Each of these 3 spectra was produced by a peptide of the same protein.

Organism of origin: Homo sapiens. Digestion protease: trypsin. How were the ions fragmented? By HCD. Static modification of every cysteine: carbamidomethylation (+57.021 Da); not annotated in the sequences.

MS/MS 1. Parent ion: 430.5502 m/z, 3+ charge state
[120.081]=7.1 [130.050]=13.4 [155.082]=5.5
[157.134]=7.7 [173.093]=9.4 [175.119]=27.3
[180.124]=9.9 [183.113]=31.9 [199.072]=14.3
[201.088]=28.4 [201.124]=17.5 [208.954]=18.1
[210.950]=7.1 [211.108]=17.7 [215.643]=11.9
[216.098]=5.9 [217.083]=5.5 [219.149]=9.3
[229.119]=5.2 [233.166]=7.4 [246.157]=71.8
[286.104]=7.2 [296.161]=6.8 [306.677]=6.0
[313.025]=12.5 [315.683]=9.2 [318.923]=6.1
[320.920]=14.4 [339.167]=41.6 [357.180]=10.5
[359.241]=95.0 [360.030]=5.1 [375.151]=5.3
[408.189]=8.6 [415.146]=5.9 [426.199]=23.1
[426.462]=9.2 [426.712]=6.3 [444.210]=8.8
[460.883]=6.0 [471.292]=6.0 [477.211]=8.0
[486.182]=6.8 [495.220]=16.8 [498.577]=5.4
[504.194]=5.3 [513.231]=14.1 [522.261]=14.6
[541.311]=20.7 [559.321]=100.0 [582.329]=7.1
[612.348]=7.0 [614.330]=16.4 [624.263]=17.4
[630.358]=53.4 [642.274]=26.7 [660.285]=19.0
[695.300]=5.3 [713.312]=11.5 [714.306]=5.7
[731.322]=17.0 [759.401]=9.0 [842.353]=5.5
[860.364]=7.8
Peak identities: 175.119 is y1+ | 246.157 is y2+ | 359.241 is y3+ | 180.124 is y3++ | 215.643 is y4++ | 559.321 is y5+ | 630.358 is y6+ | 315.683 is y6++ | 759.401 is y7+ | 229.119 is b2+ | 357.180 is b3+ | 444.210 is b4+ | 660.285 is b6+ | 731.322 is b7+ | 860.364 is b8+ | 541.311 is y5-H2O+ | 612.348 is y6-H2O+ | 306.677 is y6-H2O++ | 522.261 is y10-H2O++ | 211.108 is b2-H2O+ | 339.167 is b3-H2O+ | 426.199 is b4-H2O+ | 513.231 is b5-H2O+ | 642.274 is b6-H2O+ | 713.312 is b7-H2O+ | 842.353 is b8-H2O+ | 201.124 is a2+ | 173.093 is int(EA-CO) | 199.072 is int(SE-H2O) | 201.088 is int(EA) | 216.098 is int(QS) | 217.083 is int(SE) | 375.151 is int(SSEA)
Putative peptide: EVQSSEAEALAR
Match confidence: secure
Next best: -

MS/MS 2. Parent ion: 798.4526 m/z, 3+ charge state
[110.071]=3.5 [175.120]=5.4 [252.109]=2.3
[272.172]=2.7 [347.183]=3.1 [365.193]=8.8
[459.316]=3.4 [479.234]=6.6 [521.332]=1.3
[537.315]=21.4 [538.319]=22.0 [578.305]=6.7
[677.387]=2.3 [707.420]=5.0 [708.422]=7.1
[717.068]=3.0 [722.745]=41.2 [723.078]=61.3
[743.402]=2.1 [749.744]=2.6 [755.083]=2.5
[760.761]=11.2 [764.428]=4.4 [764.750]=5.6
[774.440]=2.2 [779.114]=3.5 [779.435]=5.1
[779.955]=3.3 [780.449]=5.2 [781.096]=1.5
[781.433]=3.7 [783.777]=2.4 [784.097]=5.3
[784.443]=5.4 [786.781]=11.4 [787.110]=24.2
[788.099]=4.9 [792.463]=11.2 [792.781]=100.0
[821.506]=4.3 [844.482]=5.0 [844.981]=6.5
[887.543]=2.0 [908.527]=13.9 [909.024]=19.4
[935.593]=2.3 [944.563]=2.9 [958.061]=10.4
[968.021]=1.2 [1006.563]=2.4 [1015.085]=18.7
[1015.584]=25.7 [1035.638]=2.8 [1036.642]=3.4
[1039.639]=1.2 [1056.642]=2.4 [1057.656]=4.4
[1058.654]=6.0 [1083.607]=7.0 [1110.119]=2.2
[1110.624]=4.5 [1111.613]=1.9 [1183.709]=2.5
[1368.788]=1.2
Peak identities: 175.120 is y1+ | 459.316 is y3+ | 521.332 is y8++ | 779.955 is y12++ | 844.482 is y13++ | 908.527 is y14++ | 958.061 is y15++ | 1015.085 is y16++ | 1083.607 is y17++ | 722.745 is y17+++ | 760.761 is y18+++ | 365.193 is b3+ | 479.234 is b4+ | 578.305 is b5+ | 968.021 is b16++ | 1110.119 is b18++ | 1006.563 is y16-NH3++ | 347.183 is b3-H2O+ | 781.433 is b13-NH3++ | 792.781 is prec-NH3+++ | 110.071 is imm H | 723.078 is y17+++ isotope | 780.449 is y12++ isotope | 844.981 is y13++ isotope | 909.024 is y14++ isotope | 1015.584 is y16++ isotope | 1110.624 is b18++ isotope
Putative peptide: LNHNVKELFQELLNLEKRR
Match confidence: secure
Next best: -

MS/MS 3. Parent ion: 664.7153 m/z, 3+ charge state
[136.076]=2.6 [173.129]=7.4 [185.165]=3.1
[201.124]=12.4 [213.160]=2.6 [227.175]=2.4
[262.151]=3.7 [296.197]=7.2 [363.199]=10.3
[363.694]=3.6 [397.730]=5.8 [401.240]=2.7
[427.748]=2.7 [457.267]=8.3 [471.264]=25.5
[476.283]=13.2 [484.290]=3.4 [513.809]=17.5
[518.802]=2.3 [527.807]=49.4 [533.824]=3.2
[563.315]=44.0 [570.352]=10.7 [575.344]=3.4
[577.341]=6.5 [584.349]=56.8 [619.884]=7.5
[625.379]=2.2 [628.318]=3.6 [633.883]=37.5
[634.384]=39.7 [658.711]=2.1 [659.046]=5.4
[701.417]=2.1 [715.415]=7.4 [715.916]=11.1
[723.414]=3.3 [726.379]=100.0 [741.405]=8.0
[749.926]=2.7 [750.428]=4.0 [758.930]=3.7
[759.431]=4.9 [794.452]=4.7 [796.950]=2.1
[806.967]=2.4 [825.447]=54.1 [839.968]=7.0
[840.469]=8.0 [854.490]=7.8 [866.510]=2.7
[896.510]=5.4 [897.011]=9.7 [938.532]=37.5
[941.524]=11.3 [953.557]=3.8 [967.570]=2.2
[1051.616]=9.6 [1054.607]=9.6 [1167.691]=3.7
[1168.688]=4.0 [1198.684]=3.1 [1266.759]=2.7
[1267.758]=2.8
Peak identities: 262.151 is y2+ | 363.199 is y3+ | 476.283 is y4+ | 563.315 is y5+ | 726.379 is y6+ | 363.694 is y6++ | 825.447 is y7+ | 938.532 is y8+ | 1051.616 is y9+ | 1198.684 is y10+ | 839.968 is y15++ | 896.510 is y16++ | 201.124 is b2+ | 401.240 is b4+ | 723.414 is b7+ | 794.452 is b8+ | 397.730 is b8++ | 941.524 is b9+ | 471.264 is b9++ | 1054.607 is b10+ | 527.807 is b10++ | 1167.691 is b11+ | 584.349 is b11++ | 1266.759 is b12+ | 633.883 is b12++ | 715.415 is b13++ | 758.930 is b14++ | 296.197 is b3-H2O+ | 518.802 is b10-H2O++ | 575.344 is b11-H2O++ | 749.926 is b14-H2O++ | 806.967 is b15-NH3++ | 173.129 is a2+ | 658.711 is prec-H2O+++ | 185.165 is int(LV-CO) | 213.160 is int(LV) | 227.175 is int(IL) | 136.076 is imm Y | 634.384 is b12++ isotope | 715.916 is b13++ isotope | 750.428 is b14-H2O++ isotope | 759.431 is b14++ isotope | 840.469 is y15++ isotope | 897.011 is y16++ isotope | 1168.688 is b11+ isotope | 1267.758 is b12+ isotope
Putative peptide: LSISKGHAFILVYSITSR
Match confidence: secure
Next best: -

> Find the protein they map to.
GTP-binding protein Di-Ras2 (DIRAS2, Q96HU8).

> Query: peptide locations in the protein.
LSISKGHAFILVYSITSR (74-91), EVQSSEAEALAR (130-141), LNHNVKELFQELLNLEKRR (154-172).

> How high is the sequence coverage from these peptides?
49 of 199 residues (25%).